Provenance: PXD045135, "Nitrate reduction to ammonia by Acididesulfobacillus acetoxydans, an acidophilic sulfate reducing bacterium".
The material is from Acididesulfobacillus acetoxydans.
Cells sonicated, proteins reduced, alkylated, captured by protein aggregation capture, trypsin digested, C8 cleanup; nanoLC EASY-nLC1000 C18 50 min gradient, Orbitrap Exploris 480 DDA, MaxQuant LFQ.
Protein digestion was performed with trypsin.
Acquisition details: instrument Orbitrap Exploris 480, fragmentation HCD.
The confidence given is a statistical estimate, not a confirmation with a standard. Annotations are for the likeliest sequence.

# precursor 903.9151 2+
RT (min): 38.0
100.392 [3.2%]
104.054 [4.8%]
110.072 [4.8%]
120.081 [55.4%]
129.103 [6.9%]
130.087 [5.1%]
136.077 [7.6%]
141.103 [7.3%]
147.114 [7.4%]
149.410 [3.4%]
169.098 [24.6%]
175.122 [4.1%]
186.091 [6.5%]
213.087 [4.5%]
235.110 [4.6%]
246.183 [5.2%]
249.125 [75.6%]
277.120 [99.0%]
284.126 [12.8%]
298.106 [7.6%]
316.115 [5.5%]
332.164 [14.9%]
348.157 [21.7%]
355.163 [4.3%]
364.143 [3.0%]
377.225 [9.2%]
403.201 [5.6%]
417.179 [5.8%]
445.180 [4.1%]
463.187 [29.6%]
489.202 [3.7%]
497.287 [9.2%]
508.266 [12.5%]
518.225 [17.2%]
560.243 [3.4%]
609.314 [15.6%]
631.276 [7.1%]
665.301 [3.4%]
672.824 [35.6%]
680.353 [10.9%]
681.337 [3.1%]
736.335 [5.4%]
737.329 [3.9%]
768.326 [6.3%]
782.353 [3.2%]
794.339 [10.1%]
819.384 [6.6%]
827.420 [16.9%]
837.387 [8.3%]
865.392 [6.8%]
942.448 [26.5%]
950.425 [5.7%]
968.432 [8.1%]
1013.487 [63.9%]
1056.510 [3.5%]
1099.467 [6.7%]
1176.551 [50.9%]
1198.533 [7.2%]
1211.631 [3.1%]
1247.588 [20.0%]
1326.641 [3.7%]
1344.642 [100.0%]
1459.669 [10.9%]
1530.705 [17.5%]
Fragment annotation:
  147.114 y1+
  246.183 y2+
  377.225 y3+
  508.266 y4+
  609.314 y5+
  680.353 y6+
  827.420 y7+
  942.448 y8+
  1013.487 y9+
  1176.551 y10+
  1247.588 y11+
  1344.642 y12+
  672.824 y12++
  1459.669 y13+
  1530.705 y14+
  277.120 b2+
  348.157 b3+
  463.187 b4+
  560.243 b5+
  631.276 b6+
  794.339 b7+
  129.103 y1-H2O+
  130.087 y1-NH3+
  1326.641 y12-H2O+
  249.125 a2+
  141.103 int. PA-CO
  169.098 int. PA
  213.087 int. DP
  235.110 int. AY
  284.126 int. ADP
  298.106 int. EAD-H2O
  316.115 int. EAD
  332.164 int. PAY
  355.163 int. ADPA
  403.201 int. PAYA
  518.225 int. PAYAD
  665.301 int. PAYADF
  104.054 imm. M
  120.081 imm. F
  136.077 imm. Y
Likeliest peptide: FEADPAYADFATMMVK - secure
Mods: none; Error: +8.4 ppm; Share of listed intensity explained: 87%; Bonds covered: 14 of 15; Protein match: Formate--tetrahydrofolate ligase (fhs, A0A8S0VVP6); Protein positions: 502-517; Neutral mass: 1805.816 Da